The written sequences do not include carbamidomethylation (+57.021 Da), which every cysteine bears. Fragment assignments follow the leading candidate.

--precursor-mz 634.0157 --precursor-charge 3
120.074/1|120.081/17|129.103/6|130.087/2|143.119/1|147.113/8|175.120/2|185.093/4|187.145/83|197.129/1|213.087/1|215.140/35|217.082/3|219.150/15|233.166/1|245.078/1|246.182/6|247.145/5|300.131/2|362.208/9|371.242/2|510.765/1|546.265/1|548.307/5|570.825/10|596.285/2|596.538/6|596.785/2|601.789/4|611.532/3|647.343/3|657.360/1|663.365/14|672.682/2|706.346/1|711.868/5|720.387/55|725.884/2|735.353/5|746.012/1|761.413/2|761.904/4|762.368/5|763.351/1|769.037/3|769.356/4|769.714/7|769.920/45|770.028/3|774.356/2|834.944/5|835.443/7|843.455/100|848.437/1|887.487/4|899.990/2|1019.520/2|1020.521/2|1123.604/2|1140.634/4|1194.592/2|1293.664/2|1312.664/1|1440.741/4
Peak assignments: 147.11 is y1 | 246.18 is y2 | 548.31 is y5 | 887.49 is y8 | 1140.63 is y10 | 570.83 is y10^2 | 663.37 is y12^2 | 769.92 is y14^2 | 843.46 is y15^2 | 899.99 is y16^2 | 215.14 is b2 | 362.21 is b3 | 720.39 is b13^2 | 129.10 is y1-18 | 130.09 is y1-17 | 761.41 is y14-17^2 | 834.94 is y15-17^2 | 197.13 is b2-18 | 711.87 is b13-17^2 | 187.15 is a2 | 217.08 is int(ES) | 219.15 is int(FV-28) | 247.15 is int(FV) | 300.13 is int(NGQ) | 120.08 is immonium F | 835.44 is y15-17^2 M+1
First choice: TLFVNGQPRPLESSQVK
Assignment confidence: 99%
Close rivals: n/a
Mods: none | Formula: C84H138N24O26 | Theoretical neutral mass: 1899.0214 Da | Explained intensity: 83% | Source protein: Protein TFG (TFG, Q92734) | Protein positions: 87-103 | Protein's organism: Homo sapiens | Precursor neutral mass: 1899.025 Da

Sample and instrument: Sample source (organism): Homo sapiens. The technique used to fragment the peptides was HCD.